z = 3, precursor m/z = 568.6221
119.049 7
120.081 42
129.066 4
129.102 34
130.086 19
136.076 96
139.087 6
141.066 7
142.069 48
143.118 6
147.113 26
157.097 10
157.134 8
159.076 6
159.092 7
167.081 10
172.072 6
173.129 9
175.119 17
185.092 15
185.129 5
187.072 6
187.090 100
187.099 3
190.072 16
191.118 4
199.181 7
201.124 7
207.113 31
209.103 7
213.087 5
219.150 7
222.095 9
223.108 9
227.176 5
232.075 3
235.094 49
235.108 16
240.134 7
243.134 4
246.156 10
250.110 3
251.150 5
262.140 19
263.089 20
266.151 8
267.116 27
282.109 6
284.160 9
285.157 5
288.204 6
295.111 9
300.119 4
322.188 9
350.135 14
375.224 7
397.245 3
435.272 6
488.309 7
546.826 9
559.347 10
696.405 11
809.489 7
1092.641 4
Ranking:
1) MMYADPSVLHALLDK | 99%
Mods: none | Theoretical neutral mass: 1702.8422 Da | Precursor mass error: +1.3 ppm | Backbone bonds with an ion: 9 of 14 | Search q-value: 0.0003 | Order not fixed by the main ion series: Y3-D5, P6-V8
Peak identities:
129.102  y1-H2O
130.086  y1-NH3
136.076  imm. Y
147.113  y1
235.094  a2
262.140  y2
263.089  b2
266.151  internal PSV-H2O
282.109  internal DPS-H2O
284.160  internal PSV
300.119  internal DPS
322.188  internal LHA
350.135  internal YAD
375.224  y3
397.245  internal PSVL
435.272  internal LHAL
488.309  y4
546.826  y10^2
559.347  y5
696.405  y6
809.489  y7
1092.641  y10

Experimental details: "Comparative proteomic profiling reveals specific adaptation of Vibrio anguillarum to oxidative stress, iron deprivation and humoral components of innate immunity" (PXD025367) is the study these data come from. The sample was taken from Vibrio anguillarum. The enzyme used for digestion was trypsin. Tandem mass spectra were obtained on Q Exactive by means of HCD fragmentation.